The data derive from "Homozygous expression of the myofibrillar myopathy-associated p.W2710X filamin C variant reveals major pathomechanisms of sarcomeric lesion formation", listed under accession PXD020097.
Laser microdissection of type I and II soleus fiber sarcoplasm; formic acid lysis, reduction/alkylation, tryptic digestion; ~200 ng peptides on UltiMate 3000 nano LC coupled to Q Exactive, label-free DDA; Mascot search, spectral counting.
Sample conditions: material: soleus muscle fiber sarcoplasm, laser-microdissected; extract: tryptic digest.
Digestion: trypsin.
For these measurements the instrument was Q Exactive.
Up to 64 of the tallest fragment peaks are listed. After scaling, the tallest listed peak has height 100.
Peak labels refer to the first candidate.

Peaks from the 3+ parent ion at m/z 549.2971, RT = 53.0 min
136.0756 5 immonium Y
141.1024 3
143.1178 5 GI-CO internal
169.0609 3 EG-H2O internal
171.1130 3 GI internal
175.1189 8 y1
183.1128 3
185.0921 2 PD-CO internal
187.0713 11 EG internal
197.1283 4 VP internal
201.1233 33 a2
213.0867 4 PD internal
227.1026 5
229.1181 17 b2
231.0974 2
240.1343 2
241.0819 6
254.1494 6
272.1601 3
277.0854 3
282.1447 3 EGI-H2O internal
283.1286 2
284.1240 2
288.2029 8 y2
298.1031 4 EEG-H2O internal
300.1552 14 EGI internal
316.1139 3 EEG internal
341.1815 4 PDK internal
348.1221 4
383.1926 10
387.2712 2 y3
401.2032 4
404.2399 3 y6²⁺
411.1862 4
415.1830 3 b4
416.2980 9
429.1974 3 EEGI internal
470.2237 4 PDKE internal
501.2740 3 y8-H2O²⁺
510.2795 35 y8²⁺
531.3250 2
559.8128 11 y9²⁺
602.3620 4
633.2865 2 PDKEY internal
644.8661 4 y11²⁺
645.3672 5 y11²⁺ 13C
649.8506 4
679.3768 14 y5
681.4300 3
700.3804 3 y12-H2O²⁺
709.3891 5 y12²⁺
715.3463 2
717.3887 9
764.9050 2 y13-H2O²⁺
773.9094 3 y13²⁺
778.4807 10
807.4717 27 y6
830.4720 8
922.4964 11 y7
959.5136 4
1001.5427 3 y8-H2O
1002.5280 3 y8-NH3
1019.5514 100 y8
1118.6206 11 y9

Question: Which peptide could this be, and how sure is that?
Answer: VEEGIVPDKEYVLR (prob. 99%)

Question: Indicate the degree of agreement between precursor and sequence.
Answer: Computed m/z 549.2980, giving -1.7 ppm error.

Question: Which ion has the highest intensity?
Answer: m/z: 1019.5514 | Ion: y8 | Description: the last 8 residues (PDKEYVLR), charge 1+

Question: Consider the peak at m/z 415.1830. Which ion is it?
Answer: The identity of the m/z 415.1830 peak is b4: the first 4 residues (VEEG), charge 1+.